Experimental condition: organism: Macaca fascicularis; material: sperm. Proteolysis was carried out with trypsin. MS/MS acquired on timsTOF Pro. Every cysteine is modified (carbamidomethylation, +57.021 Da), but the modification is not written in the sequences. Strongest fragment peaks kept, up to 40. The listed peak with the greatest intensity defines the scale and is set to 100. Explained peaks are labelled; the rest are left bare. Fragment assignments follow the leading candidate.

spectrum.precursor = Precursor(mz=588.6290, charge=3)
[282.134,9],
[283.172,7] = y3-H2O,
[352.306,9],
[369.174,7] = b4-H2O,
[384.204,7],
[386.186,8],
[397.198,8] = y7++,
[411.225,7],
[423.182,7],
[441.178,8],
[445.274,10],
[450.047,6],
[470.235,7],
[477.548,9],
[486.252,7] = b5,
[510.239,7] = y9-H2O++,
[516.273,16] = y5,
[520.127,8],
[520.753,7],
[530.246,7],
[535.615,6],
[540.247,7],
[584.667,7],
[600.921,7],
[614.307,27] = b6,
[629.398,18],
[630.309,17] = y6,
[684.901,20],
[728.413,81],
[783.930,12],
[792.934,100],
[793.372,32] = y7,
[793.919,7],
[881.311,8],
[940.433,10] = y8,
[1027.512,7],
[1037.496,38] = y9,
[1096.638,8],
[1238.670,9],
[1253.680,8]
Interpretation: DITGVQLPFYNSQGPK
Est. probability: 90%
Alternatives: n/a
Modifications: none; Molecular formula: C80H122N20O25; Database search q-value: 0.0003; Neutral mass: 1762.865 Da